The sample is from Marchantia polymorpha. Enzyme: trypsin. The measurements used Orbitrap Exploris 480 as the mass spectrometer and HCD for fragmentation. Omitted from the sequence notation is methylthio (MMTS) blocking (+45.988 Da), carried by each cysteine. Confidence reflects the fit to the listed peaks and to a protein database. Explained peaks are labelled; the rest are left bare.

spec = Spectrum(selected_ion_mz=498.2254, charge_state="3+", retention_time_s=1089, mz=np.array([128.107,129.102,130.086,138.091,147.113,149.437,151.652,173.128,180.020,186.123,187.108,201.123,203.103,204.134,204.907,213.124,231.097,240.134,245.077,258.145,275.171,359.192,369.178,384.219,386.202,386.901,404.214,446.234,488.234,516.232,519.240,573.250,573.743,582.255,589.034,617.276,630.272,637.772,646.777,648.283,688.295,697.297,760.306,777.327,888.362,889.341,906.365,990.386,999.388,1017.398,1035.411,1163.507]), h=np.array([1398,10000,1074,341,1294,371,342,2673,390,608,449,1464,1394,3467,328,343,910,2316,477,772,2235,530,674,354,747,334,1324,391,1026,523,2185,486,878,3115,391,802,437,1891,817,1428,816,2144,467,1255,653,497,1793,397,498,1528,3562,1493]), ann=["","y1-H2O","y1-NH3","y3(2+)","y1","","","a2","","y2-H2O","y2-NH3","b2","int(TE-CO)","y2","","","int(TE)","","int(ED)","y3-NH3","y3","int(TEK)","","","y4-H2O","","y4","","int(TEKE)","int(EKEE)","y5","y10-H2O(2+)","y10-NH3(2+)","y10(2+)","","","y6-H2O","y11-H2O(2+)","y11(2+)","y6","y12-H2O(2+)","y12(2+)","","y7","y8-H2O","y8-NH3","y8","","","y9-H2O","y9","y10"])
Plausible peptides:
- VTEKEEEEDEAGK	99%
PTMs: none; Bonds covered: 12 of 12; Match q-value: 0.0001; Protein: Ubiquitin carboxyl-terminal hydrolase (AXG93_2381s1230, A0A176VP45); Protein positions: 386-398; Precursor neutral mass: 1491.654 Da